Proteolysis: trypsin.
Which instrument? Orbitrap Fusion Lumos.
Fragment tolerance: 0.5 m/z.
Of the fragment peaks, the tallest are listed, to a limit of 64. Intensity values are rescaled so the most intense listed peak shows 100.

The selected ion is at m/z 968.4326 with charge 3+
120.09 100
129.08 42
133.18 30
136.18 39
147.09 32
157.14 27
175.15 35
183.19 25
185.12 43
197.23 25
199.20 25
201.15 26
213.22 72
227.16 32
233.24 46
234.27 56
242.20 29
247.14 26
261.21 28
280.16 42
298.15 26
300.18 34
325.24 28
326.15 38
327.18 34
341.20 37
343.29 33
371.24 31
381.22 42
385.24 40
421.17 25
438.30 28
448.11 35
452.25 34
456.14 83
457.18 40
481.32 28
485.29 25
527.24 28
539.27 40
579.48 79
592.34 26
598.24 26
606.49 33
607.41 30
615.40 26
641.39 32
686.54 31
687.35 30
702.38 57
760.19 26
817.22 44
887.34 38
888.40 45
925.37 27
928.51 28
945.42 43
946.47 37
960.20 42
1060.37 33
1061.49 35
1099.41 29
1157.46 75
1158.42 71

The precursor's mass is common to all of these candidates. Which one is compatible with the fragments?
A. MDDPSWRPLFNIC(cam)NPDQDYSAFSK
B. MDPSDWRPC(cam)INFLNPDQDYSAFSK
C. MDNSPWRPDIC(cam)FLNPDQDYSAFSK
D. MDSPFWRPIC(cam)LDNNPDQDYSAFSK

MDNSPWRPDIC(cam)FLNPDQDYSAFSK, candidate C.

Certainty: 0.99
Labelled peaks:
- y_1, 147.09
- y_2, 234.27
- y_3, 381.22
- y_4, 452.25
- y_5, 539.27
- y_6, 702.38
- y_8, 945.42
- y_9, 1060.37
- y_10, 1157.46
- b_2, 247.14
- b_4, 448.11
- b_7, 887.34
- b_9, 1099.41
- b_12++, 760.19
- y_1-H2O, 129.08
- b_5-H2O, 527.24
- y_7 or b_13++, 817.22
- F immonium, 120.09
- Y immonium, 136.18